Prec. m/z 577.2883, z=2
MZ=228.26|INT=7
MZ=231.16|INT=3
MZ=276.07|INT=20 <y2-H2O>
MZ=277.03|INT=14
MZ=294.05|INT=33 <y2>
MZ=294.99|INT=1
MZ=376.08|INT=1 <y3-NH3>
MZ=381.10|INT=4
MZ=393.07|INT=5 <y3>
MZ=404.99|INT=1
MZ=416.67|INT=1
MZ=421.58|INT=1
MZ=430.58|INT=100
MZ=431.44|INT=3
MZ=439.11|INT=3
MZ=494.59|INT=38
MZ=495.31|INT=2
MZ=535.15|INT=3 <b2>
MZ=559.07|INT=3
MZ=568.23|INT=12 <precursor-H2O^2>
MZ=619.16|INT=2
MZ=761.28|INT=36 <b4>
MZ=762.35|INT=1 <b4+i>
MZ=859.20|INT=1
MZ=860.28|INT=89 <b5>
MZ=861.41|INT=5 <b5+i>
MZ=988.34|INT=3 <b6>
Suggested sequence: [+304.2071]-DDPEVQF, secure, 98%
Calculated monoisotopic mass: 1152.5624 Da; Mass error: -0.3 ppm; Matched intensity: 53%; Cleavage: one end was not made by the enzyme; Order taken from the database: D1-D2, P3-E4

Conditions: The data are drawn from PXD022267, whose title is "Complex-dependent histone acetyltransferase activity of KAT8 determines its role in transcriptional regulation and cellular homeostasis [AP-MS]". Taxon: Homo sapiens. The study examines how the acetyltransferase KAT8 acts within the NSL and MSL complexes in human cells. For this interactome part, FLAG-tagged NSL complex members (KANSL2, KANSL3, KAT8) were immunoprecipitated from THP-1 cells and compared with parental THP-1 cells, four replicates each, multiplexed with TMTpro. Proteins were proteolysed with trypsin. These are CID spectra acquired on Orbitrap Fusion Lumos. Expect fragment mass errors of up to 0.5 m/z.